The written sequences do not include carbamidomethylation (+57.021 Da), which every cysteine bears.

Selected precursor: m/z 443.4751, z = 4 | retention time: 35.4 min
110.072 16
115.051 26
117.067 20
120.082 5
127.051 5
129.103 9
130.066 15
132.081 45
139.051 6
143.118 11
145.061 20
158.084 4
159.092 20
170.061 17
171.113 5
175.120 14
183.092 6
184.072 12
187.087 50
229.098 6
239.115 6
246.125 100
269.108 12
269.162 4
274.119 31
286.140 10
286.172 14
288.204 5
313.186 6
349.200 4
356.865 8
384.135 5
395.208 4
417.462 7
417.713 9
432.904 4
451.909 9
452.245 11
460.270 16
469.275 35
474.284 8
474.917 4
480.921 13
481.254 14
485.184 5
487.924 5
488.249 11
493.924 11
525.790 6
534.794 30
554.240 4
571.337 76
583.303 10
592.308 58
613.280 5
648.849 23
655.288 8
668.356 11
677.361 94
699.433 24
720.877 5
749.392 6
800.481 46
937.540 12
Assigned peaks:
175.120 y1+ +R
288.204 y2+ +I
474.284 y3+ +W
571.337 y4+ +P
286.172 y4++
699.433 y5+ +K
800.481 y6+ +T
937.540 y7+ +H
469.275 y7++
313.186 y7+++
534.794 y8++ +M
356.865 y8+++
592.308 y9++ +D
395.208 y9+++
648.849 y10++ +L
432.904 y10+++
677.361 y11++ +G
451.909 y11+++
720.877 y12++ +S
480.921 y12+++
749.392 y13++ +G
274.119 b2+ +SW
460.270 y7-H2O++
525.790 y8-H2O++
583.303 y9-H2O++
668.356 y11-H2O++
246.125 a2+
117.067 int. GS-CO
127.051 int. GS-H2O
143.118 int. GL-CO
145.061 int. GS
171.113 int. GL
239.115 int. HT
269.108 int. MH
286.140 int. GLD
384.135 int. DMH
485.184 int. DMHT
110.072 immonium H
159.092 immonium W
452.245 y11+++ isotope
481.254 y12+++ isotope
Match: SWGSGLDMHTKPWIR
Chance of being right: 99%
Share of listed intensity explained: 75%
Cleavages seen: 13 of 14
Precursor neutral mass: 1769.871 Da

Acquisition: Taxon: Homo sapiens. The method of fragmentation was HCD.